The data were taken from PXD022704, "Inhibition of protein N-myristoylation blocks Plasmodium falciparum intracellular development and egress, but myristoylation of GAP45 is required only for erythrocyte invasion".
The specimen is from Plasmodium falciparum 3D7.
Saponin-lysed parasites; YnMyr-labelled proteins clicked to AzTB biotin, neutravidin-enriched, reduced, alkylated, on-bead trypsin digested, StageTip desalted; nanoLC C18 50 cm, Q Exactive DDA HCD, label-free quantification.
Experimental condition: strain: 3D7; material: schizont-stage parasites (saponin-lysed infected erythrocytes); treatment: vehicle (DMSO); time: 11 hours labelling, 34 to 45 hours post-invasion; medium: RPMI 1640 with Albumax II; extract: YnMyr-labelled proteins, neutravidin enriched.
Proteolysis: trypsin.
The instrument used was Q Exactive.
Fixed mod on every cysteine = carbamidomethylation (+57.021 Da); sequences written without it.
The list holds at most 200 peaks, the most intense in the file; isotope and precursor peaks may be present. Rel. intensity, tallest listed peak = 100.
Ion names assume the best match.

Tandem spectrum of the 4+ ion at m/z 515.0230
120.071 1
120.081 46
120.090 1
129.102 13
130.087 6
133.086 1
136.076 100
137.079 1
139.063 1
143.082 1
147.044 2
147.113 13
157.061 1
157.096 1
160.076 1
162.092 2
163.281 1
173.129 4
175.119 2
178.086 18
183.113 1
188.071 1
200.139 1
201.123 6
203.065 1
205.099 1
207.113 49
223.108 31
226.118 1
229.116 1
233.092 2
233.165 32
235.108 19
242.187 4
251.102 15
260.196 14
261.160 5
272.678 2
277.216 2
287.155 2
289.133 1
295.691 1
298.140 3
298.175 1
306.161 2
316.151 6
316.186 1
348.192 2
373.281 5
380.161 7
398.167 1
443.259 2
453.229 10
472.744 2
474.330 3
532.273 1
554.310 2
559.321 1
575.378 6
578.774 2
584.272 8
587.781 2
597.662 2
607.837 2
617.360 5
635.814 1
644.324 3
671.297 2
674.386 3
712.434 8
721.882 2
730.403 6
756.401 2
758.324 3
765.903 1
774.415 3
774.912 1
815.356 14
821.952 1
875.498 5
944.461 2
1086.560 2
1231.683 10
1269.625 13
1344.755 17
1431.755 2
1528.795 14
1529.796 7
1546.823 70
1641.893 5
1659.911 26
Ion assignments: imm(Y) at 136.076 | y_13 at 1546.823 | internal SF-CO at 207.113 | imm(F) at 120.081 | internal FL-CO at 233.165 | a_2 at 223.108 | y_14 at 1659.911 | internal SF at 235.108 | y_11 at 1344.755 | b_2 at 251.102 | y_13-H2O at 1528.795 | y_2 at 260.196 | y_1-H2O at 129.102 | y_1 at 147.113 | y_10 at 1231.683 | y_6 at 712.434 | y_13-H2O 13C at 1529.796 | b_3-H2O at 380.161 | y_1-NH3 at 130.087 | y_12^2 at 730.403 | y_5 at 575.378 | internal LS at 201.123 | internal LSD at 316.151 | y_3 at 373.281 | y_14-H2O at 1641.893 | y_7 at 875.498 | internal FL at 261.160 | internal LS-CO at 173.129 | y_2-H2O at 242.187 | y_4 at 474.330 | internal LSD-H2O at 298.140 | internal SFL at 348.192 | y_10-NH3^2 at 607.837 | y_12-NH3^2 at 721.882 | b_2-H2O at 233.092 | internal SD at 203.065 | internal TTI at 316.186 | y_9^2 at 559.321 | b_3 at 398.167 | internal TTI-H2O at 298.175 | internal DL at 229.116 | y_14-NH3^2 at 821.952 | internal LS-H2O at 183.113 | imm(Y) 13C at 137.079
Assignment: YSFLSDLNNKYHTTIIK
Estimated probability: 99%
Formula: C95H145N23O28; Monoisotopic mass: 2056.0629 Da; Cleavages seen: 14 of 16; From protein: Merozoite surface protein P92 (PF92, Q8ID66); Location: 418-434; Protein's organism: Plasmodium falciparum; Measured neutral mass: 2056.063 Da